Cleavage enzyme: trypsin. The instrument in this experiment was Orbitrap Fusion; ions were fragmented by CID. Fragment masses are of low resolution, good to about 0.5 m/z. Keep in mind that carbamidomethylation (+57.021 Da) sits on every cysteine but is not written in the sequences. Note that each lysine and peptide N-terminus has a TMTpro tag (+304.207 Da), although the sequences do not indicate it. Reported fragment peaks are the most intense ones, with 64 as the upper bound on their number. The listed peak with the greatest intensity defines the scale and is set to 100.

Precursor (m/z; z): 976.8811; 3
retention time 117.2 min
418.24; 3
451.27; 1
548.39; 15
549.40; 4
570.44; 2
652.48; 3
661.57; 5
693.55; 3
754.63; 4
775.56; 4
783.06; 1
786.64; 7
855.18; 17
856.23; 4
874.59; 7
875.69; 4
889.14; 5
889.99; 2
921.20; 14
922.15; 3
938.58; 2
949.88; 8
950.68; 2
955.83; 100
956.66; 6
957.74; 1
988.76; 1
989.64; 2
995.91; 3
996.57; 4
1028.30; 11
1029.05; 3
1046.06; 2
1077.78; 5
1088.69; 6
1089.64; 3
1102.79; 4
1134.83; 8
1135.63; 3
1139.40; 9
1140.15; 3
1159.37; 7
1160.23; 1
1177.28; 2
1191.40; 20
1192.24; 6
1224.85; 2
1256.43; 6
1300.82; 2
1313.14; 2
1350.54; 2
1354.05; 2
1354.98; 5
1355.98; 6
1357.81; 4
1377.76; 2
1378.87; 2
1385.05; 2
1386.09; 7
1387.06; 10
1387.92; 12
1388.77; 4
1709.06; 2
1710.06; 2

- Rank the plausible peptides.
  ISM(+15.99)PGFKGEGPDVDVNLPK (0.99)

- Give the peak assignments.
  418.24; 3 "b1"
451.27; 1 "none"
548.39; 15 "y2"
549.40; 4 "y2+i"
570.44; 2 "none"
652.48; 3 "b3"
661.57; 5 "y3"
693.55; 3 "b7^2"
754.63; 4 "none"
775.56; 4 "y4"
783.06; 1 "none"
786.64; 7 "b9^2"
855.18; 17 "none"
856.23; 4 "none"
874.59; 7 "y5"
875.69; 4 "y5+i"
889.14; 5 "none"
889.99; 2 "none"
921.20; 14 "b12^2"
922.15; 3 "none"
938.58; 2 "none"
949.88; 8 "none"
950.68; 2 "none"
955.83; 100 "none"
956.66; 6 "none"
957.74; 1 "none"
988.76; 1 "none"
989.64; 2 "y6"
995.91; 3 "none"
996.57; 4 "none"
1028.30; 11 "b14^2"
1029.05; 3 "none"
1046.06; 2 "none"
1077.78; 5 "b15^2"
1088.69; 6 "y7"
1089.64; 3 "y7+i"
1102.79; 4 "none"
1134.83; 8 "b16^2"
1135.63; 3 "none"
1139.40; 9 "y16^2"
1140.15; 3 "none"
1159.37; 7 "none"
1160.23; 1 "none"
1177.28; 2 "none"
1191.40; 20 "b17^2"
1192.24; 6 "none"
1224.85; 2 "none"
1256.43; 6 "y18^2"
1300.82; 2 "y9"
1313.14; 2 "none"
1350.54; 2 "none"
1354.05; 2 "none"
1354.98; 5 "none"
1355.98; 6 "none"
1357.81; 4 "y10"
1377.76; 2 "none"
1378.87; 2 "none"
1385.05; 2 "none"
1386.09; 7 "none"
1387.06; 10 "none"
1387.92; 12 "none"
1388.77; 4 "none"
1709.06; 2 "none"
1710.06; 2 "none"

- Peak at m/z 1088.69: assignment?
  m/z 1088.69 is identified as y7, representing the last 7 residues (VDVNLPK), charge 1+.

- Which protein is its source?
  Neuroblast differentiation-associated protein AHNAK (AHNAK, Q09666), residues 2774 to 2792.

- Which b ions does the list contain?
  b1, b3, b7, b9, b12, b14, b15, b16 and b17.